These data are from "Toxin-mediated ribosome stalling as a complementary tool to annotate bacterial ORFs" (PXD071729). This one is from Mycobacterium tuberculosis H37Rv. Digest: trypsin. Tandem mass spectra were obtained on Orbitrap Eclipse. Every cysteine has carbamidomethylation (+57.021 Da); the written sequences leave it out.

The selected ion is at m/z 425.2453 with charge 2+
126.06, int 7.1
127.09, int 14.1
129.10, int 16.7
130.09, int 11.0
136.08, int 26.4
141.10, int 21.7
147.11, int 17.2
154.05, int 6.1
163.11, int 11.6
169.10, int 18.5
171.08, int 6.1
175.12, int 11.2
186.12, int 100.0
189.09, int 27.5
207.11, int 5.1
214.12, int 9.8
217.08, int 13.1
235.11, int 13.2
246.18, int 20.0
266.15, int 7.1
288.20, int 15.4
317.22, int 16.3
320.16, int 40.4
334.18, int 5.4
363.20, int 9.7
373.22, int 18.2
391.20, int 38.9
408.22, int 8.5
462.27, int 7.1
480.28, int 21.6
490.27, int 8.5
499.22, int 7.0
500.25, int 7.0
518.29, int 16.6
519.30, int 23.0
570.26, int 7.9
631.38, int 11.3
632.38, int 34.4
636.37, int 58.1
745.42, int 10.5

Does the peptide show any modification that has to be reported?
No modification to report.

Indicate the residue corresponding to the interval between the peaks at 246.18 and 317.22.
Observed 71.04, residue mass 71.04, matched to alanine (A).

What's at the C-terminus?
K, that is, lysine.

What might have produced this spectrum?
{"NVGVYAVK": "near certain"}

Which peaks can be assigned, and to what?
129.10 = y1-H2O; 130.09 = y1-NH3; 136.08 = Y immonium; 147.11 = y1; 186.12 = a2; 214.12 = b2; 246.18 = y2; 317.22 = y3; 320.16 = internal GVY; 334.18 = internal VYA; 391.20 = internal GVYA; 462.27 = y4-H2O; 480.28 = y4; 636.37 = y6

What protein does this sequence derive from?
Probable carboxylesterase Culp2 (cut2, P9WP41), residues 80 to 87.

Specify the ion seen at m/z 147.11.
m/z 147.11, ion y1, the last residue (K), charge 1+.